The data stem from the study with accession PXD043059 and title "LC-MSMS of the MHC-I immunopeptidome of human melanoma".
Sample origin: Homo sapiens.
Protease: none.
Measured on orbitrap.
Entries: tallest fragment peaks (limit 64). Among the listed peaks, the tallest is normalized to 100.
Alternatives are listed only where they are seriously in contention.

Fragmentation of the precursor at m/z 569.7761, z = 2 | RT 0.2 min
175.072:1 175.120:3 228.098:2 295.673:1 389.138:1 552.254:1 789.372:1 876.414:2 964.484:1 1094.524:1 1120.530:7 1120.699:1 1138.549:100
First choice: SSASSETGTRR, 90%
Chemical formula: C42H75N17O20
Calculated monoisotopic mass: 1137.5374 Da
Share of listed intensity explained: 90%
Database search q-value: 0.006
Protein match: Scaffold attachment factor B1 (SAFB, Q15424)
Location: 20-30
Taxon: Homo sapiens
Measured neutral mass: 1137.538 Da
Order not shown by the fragments: A3-E6, T7-R10
Fragment assignments: 1138.55: p; 175.12: y1; 228.10: b3-H2O; 876.41: y8-NH3; 964.48: y9; 175.07: b2; 789.37: y7-NH3; 295.67: y5²⁺